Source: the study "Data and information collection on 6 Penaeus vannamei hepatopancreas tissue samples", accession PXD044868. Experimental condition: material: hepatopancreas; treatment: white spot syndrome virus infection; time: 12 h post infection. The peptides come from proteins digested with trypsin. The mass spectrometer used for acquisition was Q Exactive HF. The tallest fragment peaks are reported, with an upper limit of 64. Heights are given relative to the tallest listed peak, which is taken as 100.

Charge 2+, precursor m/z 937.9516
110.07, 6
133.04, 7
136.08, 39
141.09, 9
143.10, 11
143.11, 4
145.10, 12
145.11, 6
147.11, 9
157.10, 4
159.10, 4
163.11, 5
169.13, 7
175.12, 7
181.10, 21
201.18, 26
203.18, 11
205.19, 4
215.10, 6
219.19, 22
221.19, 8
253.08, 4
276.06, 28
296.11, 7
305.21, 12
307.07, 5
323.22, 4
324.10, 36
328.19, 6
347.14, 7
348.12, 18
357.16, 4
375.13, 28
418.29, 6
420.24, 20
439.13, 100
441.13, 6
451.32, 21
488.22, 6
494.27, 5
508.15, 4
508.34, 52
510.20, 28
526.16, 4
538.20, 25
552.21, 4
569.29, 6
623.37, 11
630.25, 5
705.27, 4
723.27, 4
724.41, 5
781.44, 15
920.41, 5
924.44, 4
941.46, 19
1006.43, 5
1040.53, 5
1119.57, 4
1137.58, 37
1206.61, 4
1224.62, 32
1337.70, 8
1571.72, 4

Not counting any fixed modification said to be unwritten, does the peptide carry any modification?
Yes. Modification(s): carbamidomethylation on C2, carbamidomethylation on C9 and an iTRAQ 8-plex tag on K14.

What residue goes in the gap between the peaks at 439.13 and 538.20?
The match is valine (V): gap 99.07, residue mass 99.07.

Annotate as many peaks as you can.
133.04 immonium C(cam), 136.08 immonium Y, 215.10 int. DV, 276.06 int. C(cam)D, 296.11 a2, 324.10 b2, 328.19 int. DVI, 357.16 int. PVC(cam), 375.13 int. C(cam)DV, 439.13 b3, 451.32 y1, 488.22 int. C(cam)DVI, 508.34 y2, 510.20 a4, 538.20 b4, 569.29 y8++, 630.25 int. PVC(cam)GTD, 724.41 y4, 781.44 y5, 924.44 y6-NH3, 941.46 y6, 1040.53 y7, 1119.57 y8-H2O, 1137.58 y8, 1206.61 y9-H2O, 1224.62 y9, 1337.70 y10

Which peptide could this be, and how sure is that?
YC(cam)DVISPVC(cam)GTDGK(itraq8) [0.99]

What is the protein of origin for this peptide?
Kazal-type proteinase inhibitor (Q673H2), residues 32 to 45; the same sequence is also encoded elsewhere (other genes: 1).

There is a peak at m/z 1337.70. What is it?
m/z 1337.70: y10, the last 10 residues (ISPVCGTDGK), charge 1+.